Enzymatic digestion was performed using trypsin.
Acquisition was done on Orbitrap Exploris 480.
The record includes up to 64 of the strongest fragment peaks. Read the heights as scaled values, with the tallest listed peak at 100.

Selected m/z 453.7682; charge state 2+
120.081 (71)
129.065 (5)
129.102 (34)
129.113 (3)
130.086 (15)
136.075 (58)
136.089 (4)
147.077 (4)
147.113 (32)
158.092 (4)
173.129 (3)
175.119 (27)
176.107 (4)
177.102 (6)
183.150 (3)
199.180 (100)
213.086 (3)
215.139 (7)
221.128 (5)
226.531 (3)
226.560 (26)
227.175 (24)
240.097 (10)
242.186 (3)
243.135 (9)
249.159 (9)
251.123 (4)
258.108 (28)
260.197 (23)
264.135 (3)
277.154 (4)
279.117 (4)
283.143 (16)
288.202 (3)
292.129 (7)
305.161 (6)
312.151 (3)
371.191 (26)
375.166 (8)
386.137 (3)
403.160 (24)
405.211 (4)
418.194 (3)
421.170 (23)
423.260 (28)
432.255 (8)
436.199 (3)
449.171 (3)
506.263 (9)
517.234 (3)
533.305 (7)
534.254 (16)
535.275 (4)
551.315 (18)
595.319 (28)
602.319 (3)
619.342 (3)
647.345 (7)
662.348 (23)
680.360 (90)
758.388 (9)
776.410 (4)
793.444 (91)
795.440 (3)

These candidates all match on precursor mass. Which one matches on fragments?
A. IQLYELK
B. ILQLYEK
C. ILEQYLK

Best fit: C

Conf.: 0.99
Peak identities:
129.10,y_1-H2O
130.09,y_1-NH3
136.08,imm Y
147.11,y_1
199.18,a_2
215.14,internal-LE-CO
227.18,b_2
240.10,internal-EQ-H2O
242.19,y_2-H2O
243.14,internal-LE
249.16,internal-YL-CO
258.11,internal-EQ
260.20,y_2
264.14,internal-QY-CO
277.15,internal-YL
292.13,internal-QY
371.19,internal-LEQ
403.16,internal-EQY-H2O
405.21,internal-QYL
421.17,internal-EQY
423.26,y_3
533.31,y_4-H2O
534.25,internal-LEQY
551.32,y_4
619.34,a_5
647.35,b_5
662.35,y_5-H2O
680.36,y_5
793.44,y_6